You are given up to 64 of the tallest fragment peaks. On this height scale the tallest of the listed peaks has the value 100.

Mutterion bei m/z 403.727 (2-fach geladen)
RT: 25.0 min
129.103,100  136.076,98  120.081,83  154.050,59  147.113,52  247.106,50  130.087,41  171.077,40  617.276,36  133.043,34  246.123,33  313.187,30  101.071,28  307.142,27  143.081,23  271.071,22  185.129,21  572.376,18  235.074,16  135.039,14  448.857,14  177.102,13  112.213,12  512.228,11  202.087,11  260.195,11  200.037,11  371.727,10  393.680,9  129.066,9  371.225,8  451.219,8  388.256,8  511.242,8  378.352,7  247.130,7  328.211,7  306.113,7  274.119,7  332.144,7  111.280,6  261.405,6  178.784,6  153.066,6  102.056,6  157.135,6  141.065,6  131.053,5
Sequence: SM(ox)ALQIK [98%]
Molecular formula: C34H63N9O11S | Share of listed intensity explained: 32% | Order taken from the database: S1-M2
Explained peaks:
129.103,100 [y1-18]  136.076,98 [?]  120.081,83 [?]  154.050,59 [?]  147.113,52 [y1]  247.106,50 [?]  130.087,41 [y1-17]  171.077,40 [b2-64]  617.276,36 [?]  133.043,34 [?]  246.123,33 [?]  313.187,30 [?]  101.071,28 [immonium Q]  307.142,27 [?]  143.081,23 [?]  271.071,22 [?]  185.129,21 [?]  572.376,18 [y5]  235.074,16 [b2]  135.039,14 [?]  448.857,14 [?]  177.102,13 [?]  112.213,12 [?]  512.228,11 [?]  202.087,11 [?]  260.195,11 [y2]  200.037,11 [?]  371.727,10 [prec-64^2]  393.680,9 [?]  129.066,9 [?]  371.225,8 [y3-17]  451.219,8 [?]  388.256,8 [y3]  511.242,8 [?]  378.352,7 [?]  247.130,7 [?]  328.211,7 [?]  306.113,7 [b3]  274.119,7 [?]  332.144,7 [?]  111.280,6 [?]  261.405,6 [?]  178.784,6 [?]  153.066,6 [?]  102.056,6 [?]  157.135,6 [?]  141.065,6 [?]  131.053,5 [?]

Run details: Experimental condition: organism: Treponema pedis; material: cell pellet. Proteins were subjected to digestion with trypsin. Mass spectrometer used: Q Exactive.